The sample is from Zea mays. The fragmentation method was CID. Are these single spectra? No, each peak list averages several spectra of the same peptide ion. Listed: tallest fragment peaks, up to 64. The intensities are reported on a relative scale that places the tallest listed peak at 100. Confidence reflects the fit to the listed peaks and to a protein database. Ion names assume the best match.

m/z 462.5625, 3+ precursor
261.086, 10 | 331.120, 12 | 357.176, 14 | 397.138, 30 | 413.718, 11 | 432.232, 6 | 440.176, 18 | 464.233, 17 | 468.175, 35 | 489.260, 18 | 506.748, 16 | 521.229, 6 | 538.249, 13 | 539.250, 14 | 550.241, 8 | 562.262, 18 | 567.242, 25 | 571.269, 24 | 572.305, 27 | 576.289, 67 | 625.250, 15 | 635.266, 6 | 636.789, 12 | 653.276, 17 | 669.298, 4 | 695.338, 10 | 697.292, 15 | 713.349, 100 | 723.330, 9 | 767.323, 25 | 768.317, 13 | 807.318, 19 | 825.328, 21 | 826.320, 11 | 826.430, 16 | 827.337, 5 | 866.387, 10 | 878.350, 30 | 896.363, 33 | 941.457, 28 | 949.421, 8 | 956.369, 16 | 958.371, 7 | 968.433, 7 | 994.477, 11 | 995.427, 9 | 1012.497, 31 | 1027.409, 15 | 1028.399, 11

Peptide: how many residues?
Length: 13 residues.

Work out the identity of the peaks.
713.35 [y7], 576.29 [y6], 1012.50 [y10], 397.14 [int(HSGD)], 941.46 [y9], 571.27 [y11^2+], 489.26 [y5], 562.26 [y11-H2O^2+], 826.43 [y8], 506.75 [y10^2+], 357.18 [y7^2+], 636.79 [y12^2+], 331.12 [int(SGDA)], 994.48 [y10-H2O], 413.72 [y8^2+], 695.34 [y7-H2O], 261.09 [int(ME)]

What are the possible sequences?
LMEADIHSGDAVK
Confidence in the match: 99%
Alternative assignments: none

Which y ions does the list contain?
y5, y6, y7, y8, y9, y10, y11 and y12.

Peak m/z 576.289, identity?
m/z 576.289 is assigned as y6, that is, the last 6 residues (SGDAVK), charge 1+.

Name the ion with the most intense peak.
The peak at m/z 713.349 is assigned to y7, which represents the last 7 residues (HSGDAVK), charge 1+.